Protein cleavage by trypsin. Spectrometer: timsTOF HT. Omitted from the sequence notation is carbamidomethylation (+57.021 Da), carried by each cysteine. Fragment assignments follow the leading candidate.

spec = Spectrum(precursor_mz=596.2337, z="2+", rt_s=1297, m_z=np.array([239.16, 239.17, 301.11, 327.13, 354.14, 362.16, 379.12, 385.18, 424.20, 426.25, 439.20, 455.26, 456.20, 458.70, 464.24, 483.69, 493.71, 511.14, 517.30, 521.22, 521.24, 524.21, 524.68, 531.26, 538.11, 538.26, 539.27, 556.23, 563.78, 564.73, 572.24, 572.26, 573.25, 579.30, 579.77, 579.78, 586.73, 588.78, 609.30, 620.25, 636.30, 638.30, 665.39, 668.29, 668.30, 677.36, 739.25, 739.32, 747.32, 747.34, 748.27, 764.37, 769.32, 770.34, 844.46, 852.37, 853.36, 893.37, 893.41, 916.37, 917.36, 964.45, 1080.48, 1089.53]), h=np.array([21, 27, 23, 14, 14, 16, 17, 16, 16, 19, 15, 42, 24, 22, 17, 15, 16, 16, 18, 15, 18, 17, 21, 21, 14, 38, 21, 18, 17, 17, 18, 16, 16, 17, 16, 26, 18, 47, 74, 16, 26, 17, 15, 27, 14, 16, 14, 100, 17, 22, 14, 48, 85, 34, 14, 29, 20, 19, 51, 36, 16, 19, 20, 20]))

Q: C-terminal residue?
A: R, arginine.

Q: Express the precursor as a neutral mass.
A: Evaluating 2 × (m/z − 1.00728) gives 1190.453 Da.

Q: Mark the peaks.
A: y4 = 538.26, y5 +A = 609.30, y6 +C = 769.32, y7 +M(ox) = 916.37, y8^2 +M = 524.21, y4-17 = 521.24

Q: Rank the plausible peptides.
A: SGMM(ox)CAYEAR
Estimated confidence: very high, 98%
Also possible: nothing close

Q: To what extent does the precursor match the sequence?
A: A theoretical m/z of 596.2332 puts the error at +0.8 ppm.